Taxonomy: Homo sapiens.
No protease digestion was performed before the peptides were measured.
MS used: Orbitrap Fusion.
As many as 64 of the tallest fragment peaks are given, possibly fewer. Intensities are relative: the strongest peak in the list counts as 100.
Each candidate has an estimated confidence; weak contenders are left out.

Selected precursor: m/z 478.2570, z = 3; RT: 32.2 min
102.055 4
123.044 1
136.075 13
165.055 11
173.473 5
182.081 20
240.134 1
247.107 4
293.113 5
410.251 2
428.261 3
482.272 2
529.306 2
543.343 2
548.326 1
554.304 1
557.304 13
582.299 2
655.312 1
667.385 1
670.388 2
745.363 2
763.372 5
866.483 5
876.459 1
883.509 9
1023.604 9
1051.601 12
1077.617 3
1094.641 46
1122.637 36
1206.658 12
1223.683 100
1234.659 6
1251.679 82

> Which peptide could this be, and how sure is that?
RAVTELGRPAAEY
Chance of being right: 99%
Other candidates: none found

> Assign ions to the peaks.
| m/z | ion |
|---|---|
| 182.081 | y1 |
| 763.372 | y7 |
| 876.459 | y8 |
| 428.261 | b4 |
| 557.304 | b5 |
| 670.388 | b6 |
| 883.509 | b8 |
| 1051.601 | b10 |
| 1122.637 | b11 |
| 1251.679 | b12 |
| 293.113 | y2-H2O |
| 745.363 | y7-H2O |
| 410.251 | b4-H2O |
| 866.483 | b8-NH3 |
| 482.272 | b9-NH3 2+ |
| 1234.659 | b12-NH3 |
| 529.306 | a5 |
| 1023.604 | a10 |
| 1094.641 | a11 |
| 1223.683 | a12 |
| 240.134 | PAA internal |
| 102.055 | immonium E |
| 136.075 | immonium Y |